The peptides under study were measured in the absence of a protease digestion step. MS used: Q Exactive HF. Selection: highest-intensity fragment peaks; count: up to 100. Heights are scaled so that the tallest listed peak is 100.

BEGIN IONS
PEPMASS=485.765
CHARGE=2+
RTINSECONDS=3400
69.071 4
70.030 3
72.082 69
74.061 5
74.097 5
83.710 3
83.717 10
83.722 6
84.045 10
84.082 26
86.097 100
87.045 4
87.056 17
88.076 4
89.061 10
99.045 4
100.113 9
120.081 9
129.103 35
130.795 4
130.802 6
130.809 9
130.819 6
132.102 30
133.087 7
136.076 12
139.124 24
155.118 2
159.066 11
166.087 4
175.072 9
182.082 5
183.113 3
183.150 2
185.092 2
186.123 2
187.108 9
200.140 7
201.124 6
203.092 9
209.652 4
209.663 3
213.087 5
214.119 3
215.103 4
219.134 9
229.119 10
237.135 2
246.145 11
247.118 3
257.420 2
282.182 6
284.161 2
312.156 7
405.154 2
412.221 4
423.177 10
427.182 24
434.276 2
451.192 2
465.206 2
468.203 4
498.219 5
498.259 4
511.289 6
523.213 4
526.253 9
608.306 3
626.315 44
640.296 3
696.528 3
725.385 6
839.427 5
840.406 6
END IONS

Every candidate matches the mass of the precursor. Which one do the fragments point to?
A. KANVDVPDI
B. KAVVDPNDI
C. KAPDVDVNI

Choice C, KAPDVDVNI. b and y ion matches: 3 for A, 3 for B and 8 for C.

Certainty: very strong
Ions assigned: immonium L/I (86.097), immonium V (72.082), b6 (626.315), y1 (132.102), immonium K-NH3 (84.082), internal PDVD (427.182), immonium N (87.056), y2 (246.145), y2-NH3 (229.119), internal DV-CO (187.108), internal PDVDV (526.253), b2 (200.140), internal PDV (312.156), b5 (511.289), b7 (725.385), b8 (839.427), internal PD (213.087), internal DV (215.103), b4 (412.221), internal VN (214.119), b6-H2O (608.306), b2-NH3 (183.113), internal PDVDVN (640.296), internal PD-CO (185.092), internal VN-CO (186.123)